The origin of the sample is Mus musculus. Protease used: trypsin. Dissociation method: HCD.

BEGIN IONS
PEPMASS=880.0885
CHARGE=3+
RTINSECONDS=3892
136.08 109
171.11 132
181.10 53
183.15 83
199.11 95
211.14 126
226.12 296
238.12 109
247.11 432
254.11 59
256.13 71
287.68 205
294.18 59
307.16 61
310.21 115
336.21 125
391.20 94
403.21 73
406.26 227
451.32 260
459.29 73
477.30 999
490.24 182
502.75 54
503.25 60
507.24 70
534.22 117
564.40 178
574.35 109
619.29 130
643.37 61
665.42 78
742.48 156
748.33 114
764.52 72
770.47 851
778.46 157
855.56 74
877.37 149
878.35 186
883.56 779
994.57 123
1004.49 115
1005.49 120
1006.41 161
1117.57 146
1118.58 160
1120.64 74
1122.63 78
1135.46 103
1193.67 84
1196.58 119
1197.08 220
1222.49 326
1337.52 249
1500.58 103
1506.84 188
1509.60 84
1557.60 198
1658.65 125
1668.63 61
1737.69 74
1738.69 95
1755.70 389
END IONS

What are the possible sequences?
[TMTpro]-TAPPVLPTGYDSEEEEESRPM (prob. 99%)

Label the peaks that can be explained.
136.08  immonium Y
171.11  PT-CO internal
181.10  PT-H2O internal
183.15  LP-CO internal
199.11  PT internal
211.14  LP internal
238.12  PTG-H2O internal
247.11  y2
256.13  PTG internal
294.18  PPV internal
310.21  PVL internal
403.21  y3
406.26  b1
459.29  b2-H2O
477.30  b2
490.24  y4
534.22  PTGYD internal
574.35  b3
619.29  y5
742.48  a5
748.33  y6
770.47  b5
855.56  a6
877.37  y7
878.35  y15^2
883.56  b6
1006.41  y8
1135.46  y9
1196.58  b19^2
1197.08  b19^2+i
1222.49  y10
1337.52  y11
1500.58  y12
1557.60  y13
1658.65  y14
1737.69  y15-H2O
1738.69  y15-H2O+i
1755.70  y15

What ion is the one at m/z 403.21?
The peak at m/z 403.21 belongs to y3, i.e. the last 3 residues (RPM), charge 1+.

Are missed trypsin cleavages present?
Zero.